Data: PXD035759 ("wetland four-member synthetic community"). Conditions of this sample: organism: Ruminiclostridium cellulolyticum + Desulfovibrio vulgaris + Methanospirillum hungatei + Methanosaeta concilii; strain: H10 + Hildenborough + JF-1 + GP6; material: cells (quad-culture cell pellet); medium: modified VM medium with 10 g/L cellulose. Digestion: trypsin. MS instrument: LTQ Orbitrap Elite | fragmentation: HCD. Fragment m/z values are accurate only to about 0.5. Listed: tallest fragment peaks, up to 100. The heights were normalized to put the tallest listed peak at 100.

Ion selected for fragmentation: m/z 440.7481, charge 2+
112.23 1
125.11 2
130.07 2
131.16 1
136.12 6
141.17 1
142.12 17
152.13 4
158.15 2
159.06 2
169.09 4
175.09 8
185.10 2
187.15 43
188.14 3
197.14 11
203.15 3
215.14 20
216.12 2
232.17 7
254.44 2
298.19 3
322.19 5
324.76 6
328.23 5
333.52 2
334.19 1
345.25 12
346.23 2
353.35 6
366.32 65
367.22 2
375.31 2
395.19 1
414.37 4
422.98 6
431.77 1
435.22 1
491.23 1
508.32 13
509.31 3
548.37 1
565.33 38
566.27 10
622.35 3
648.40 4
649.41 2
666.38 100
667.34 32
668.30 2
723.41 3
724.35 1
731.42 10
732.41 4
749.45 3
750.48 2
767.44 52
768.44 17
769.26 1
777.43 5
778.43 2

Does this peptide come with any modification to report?
Nope.

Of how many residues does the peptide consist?
Residue count: 8.

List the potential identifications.
ITTGYLGR
Certainty: high
Could also be: nothing close

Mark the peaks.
[(136.12, "imm(Y)"), (175.09, "y1"), (187.15, "a2"), (197.14, "b2-18"), (215.14, "b2"), (232.17, "y2"), (298.19, "b3-18"), (328.23, "y3-17"), (345.25, "y3"), (508.32, "y4"), (509.31, "y4 M+1"), (565.33, "y5"), (566.27, "y5 M+1"), (648.40, "y6-18"), (666.38, "y6"), (667.34, "y6 M+1"), (749.45, "y7-18"), (767.44, "y7"), (768.44, "y7 M+1")]

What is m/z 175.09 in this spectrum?
m/z 175.09 is labelled y1, which refers to the last residue (R), charge 1+.

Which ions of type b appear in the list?
b2.